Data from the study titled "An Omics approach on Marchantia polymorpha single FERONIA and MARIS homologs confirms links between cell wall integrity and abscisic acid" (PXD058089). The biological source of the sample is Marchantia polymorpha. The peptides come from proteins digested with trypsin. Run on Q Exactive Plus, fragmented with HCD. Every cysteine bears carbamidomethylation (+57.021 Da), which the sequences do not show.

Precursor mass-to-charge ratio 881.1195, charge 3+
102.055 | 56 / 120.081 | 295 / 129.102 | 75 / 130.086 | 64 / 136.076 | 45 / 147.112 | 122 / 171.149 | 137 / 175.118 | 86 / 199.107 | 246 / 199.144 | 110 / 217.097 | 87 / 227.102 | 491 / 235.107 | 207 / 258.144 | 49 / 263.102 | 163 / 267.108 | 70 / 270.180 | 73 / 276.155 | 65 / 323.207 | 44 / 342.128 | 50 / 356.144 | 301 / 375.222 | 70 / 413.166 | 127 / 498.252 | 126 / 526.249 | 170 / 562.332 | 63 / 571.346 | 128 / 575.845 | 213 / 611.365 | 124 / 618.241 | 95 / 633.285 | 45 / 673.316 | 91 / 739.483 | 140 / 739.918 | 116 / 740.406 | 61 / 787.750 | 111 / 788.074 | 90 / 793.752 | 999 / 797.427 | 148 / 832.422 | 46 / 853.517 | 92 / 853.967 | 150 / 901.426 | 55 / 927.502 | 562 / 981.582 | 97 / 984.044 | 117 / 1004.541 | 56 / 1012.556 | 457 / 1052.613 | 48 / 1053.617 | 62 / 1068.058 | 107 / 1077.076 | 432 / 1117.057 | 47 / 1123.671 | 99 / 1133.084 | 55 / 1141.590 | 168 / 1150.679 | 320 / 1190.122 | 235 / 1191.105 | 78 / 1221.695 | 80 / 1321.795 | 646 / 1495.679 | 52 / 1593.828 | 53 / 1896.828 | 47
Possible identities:
1. FDPEEGIFIDQEAPPKKEPVVEK (0.99)
Calculated mass: 2640.3323 Da | Precursor mass error: +1.7 ppm | Bond coverage: 16 of 22 | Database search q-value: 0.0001 | Protein: Plant heme peroxidase family profile domain-containing protein (AXG93_4697s1380, A0A176VQC6) | Taxon: Marchantia polymorpha | Observed mass: 2640.337 Da | Stretches of unproven order: F1-D2, Q11-E12, P15-E18, P19-V20
What each peak is:
102.055 | 56 imm(E) / 120.081 | 295 imm(F) / 129.102 | 75 y1-H2O / 130.086 | 64 y1-NH3 / 136.076 | 45 none / 147.112 | 122 y1 / 171.149 | 137 internal VV-CO / 175.118 | 86 none / 199.107 | 246 internal PE-CO / 199.144 | 110 internal VV / 217.097 | 87 none / 227.102 | 491 internal PE / 235.107 | 207 a2 / 258.144 | 49 y2-H2O / 263.102 | 163 b2 / 267.108 | 70 none / 270.180 | 73 none / 276.155 | 65 y2 / 323.207 | 44 internal PPK / 342.128 | 50 internal DPE / 356.144 | 301 internal PEE / 375.222 | 70 y3 / 413.166 | 127 internal PEEG / 498.252 | 126 none / 526.249 | 170 internal PEEGI / 562.332 | 63 none / 571.346 | 128 y5 / 575.845 | 213 y10^2 / 611.365 | 124 y11^2 / 618.241 | 95 b5 / 633.285 | 45 none / 673.316 | 91 internal PEEGIF / 739.483 | 140 none / 739.918 | 116 y13^2 / 740.406 | 61 none / 787.750 | 111 none / 788.074 | 90 none / 793.752 | 999 y21^3 / 797.427 | 148 y14^2 / 832.422 | 46 none / 853.517 | 92 none / 853.967 | 150 y15^2 / 901.426 | 55 none / 927.502 | 562 y16^2 / 981.582 | 97 none / 984.044 | 117 y17^2 / 1004.541 | 56 none / 1012.556 | 457 y18^2 / 1052.613 | 48 none / 1053.617 | 62 y9 / 1068.058 | 107 none / 1077.076 | 432 y19^2 / 1117.057 | 47 none / 1123.671 | 99 none / 1133.084 | 55 y20-NH3^2 / 1141.590 | 168 y20^2 / 1150.679 | 320 y10 / 1190.122 | 235 y21^2 / 1191.105 | 78 none / 1221.695 | 80 none / 1321.795 | 646 none / 1495.679 | 52 none / 1593.828 | 53 y14 / 1896.828 | 47 none